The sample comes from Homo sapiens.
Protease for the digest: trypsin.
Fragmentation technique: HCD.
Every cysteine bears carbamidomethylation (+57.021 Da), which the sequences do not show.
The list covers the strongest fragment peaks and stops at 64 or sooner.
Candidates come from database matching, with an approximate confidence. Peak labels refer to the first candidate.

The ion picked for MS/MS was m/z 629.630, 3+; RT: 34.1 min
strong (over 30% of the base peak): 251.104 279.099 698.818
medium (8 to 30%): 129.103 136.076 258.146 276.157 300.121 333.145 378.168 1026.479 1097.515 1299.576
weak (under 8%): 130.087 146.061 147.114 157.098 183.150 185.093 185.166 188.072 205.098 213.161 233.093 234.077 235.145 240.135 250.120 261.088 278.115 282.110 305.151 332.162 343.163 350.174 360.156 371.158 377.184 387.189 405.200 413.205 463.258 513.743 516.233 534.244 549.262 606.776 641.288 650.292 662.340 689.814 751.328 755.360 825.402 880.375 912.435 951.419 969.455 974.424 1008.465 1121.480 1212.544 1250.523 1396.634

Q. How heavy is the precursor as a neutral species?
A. 1885.868 Da, calculated as (m/z − 1.00728) × 3.

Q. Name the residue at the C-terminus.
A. Lysine, i.e. K.

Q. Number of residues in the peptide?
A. It contains 17 residues.

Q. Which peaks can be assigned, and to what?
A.
129.103 y1-H2O
130.087 y1-NH3
136.076 immonium Y
147.114 y1
157.098 internal PS-CO
185.093 internal PS
185.166 internal VL-CO
213.161 internal VL
251.104 a2
258.146 y2-H2O
261.088 b2-H2O
276.157 y2
279.099 b2
282.110 internal PSD-H2O
300.121 internal PSD
350.174 a3
360.156 b3-H2O
371.158 internal PSDA
378.168 b3
387.189 y3-H2O
405.200 y3
413.205 y6++
513.743 y9++
516.233 y4-H2O
534.244 y4
549.262 y10++
606.776 y11++
641.288 y12-H2O++
650.292 y12++
662.340 y5
689.814 y13-H2O++
698.818 y13++
755.360 y14++
825.402 y6
912.435 y7
969.455 y8
1008.465 y9-H2O
1026.479 y9
1097.515 y10
1212.544 y11
1299.576 y12
1396.634 y13

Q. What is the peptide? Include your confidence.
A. N(deam)YVLPSDAGGSYKEEEK, probability 0.99

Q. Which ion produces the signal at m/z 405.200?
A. m/z 405.200 is identified as y3, representing the last 3 residues (EEK), charge 1+.

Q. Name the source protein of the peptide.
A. Zinc finger and BTB domain-containing protein 39 (ZBTB39, O15060), residues 171 to 187.

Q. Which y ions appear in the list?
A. y1, y2, y3, y4, y5, y6, y7, y8, y9, y10, y11, y12, y13 and y14.